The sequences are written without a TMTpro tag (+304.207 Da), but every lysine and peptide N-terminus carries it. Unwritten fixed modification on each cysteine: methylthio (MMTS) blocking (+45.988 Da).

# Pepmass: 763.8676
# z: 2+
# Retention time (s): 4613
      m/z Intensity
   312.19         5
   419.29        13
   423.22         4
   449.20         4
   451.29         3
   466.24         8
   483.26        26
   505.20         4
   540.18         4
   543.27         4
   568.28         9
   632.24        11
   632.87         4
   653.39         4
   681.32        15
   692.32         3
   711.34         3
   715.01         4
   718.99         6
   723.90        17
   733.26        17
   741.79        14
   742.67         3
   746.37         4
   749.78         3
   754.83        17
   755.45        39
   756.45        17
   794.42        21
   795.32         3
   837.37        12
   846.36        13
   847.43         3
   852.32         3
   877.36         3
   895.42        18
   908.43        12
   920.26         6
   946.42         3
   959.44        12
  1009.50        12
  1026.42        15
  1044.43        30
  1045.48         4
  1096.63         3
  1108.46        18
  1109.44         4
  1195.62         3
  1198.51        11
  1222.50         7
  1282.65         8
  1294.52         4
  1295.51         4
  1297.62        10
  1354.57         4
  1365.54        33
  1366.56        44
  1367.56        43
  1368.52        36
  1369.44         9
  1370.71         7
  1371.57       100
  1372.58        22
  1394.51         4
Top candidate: NCLLTCPGPGR [near certain]
Modifications: only the fixed ones | Chemical formula: C56[13C]7H108N16[15N]2O17S4 | Mass error: +0.5 ppm | Explained intensity: 35% | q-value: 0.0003 | Order not shown by the fragments: P7-G8, P9-R11
Annotation: 312.19 -> y3-17, 419.29 -> b1, 466.24 -> y5-17, 483.26 -> y5, 540.18 -> a2, 568.28 -> b2, 632.24 -> y6, 653.39 -> a3, 681.32 -> b3, 733.26 -> y7, 754.83 -> precursor-18^2, 794.42 -> b4, 795.32 -> b4 13C, 846.36 -> y8, 847.43 -> y8 13C, 877.36 -> b5-18, 895.42 -> b5, 959.44 -> y9, 1026.42 -> b6-18, 1044.43 -> b6, 1045.48 -> b6 13C, 1108.46 -> y10, 1109.44 -> y10 13C, 1198.51 -> b8

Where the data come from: The sample originates from Homo sapiens. Sample details: strain: neuroblastoma cell line expressing inducible ALK-BirA*; material: cells; extract: streptavidin pull-down of biotinylated proteins. The sample was digested using trypsin. Instrument: Orbitrap Fusion Lumos, CID. Fragment masses are of low resolution, good to about 0.5 m/z.